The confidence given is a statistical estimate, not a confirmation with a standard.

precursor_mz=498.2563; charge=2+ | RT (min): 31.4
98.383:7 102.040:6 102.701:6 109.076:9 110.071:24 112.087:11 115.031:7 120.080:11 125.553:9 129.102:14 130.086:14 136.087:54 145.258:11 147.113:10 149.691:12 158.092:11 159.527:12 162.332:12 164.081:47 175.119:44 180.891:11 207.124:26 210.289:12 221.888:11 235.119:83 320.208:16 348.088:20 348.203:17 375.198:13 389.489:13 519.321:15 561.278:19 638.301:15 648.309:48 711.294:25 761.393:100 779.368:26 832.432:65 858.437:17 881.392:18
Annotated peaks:
- y1, 175.119
- y3, 375.198
- y4, 561.278
- y5, 648.309
- y6, 761.393
- y7, 832.432
- b1, 164.081
- b2, 235.119
- b3, 348.203
- y1-NH3, 158.092
- a1, 136.087
- a2, 207.124
- a3, 320.208
- H immonium, 110.071
- R-NH3 immonium, 112.087
Candidate: (+26.02)-HAISWAER
Probability correct: 90%
Calculated mass: 994.4985 Da
Precursor mass error: -0.4 ppm
Cleavages seen: 6 of 7
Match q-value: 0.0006
Protein match: Small ribosomal subunit protein bS6 (rpsF, A5FE77)
Neutral mass: 994.498 Da
Order not shown by the fragments: A6-E7

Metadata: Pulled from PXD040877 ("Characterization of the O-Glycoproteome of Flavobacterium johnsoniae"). Taxon: Flavobacterium johnsoniae UW101. Conditions of this sample: strain: UW101; extract: SDS-PAGE gel bands, trypsin digest. Digestion of the proteins employed trypsin. The instrument in this experiment was Orbitrap Fusion Lumos.